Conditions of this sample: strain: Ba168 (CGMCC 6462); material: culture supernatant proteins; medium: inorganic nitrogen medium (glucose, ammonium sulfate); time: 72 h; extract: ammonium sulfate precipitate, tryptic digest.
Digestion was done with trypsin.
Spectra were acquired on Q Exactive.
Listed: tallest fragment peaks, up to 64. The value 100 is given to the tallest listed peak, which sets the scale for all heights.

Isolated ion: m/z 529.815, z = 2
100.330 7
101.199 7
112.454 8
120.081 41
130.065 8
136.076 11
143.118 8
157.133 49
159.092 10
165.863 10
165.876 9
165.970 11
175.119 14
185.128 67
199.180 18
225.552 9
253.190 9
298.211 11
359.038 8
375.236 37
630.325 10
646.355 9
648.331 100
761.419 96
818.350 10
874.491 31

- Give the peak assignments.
  a(2) at 157.13; y(1) at 175.12; b(2) at 185.13; b(3) at 298.21; y(3) at 375.24; y(6)-H2O at 630.33; y(6) at 648.33; y(7) at 761.42; y(8) at 874.49

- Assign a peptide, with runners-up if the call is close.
    ALIIGTDISR | confident

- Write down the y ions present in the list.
  y1, y3, y6, y7 and y8.

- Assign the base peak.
  The peak at m/z 648.331 comes from y(6), that is, the last 6 residues (GTDISR), charge 1+.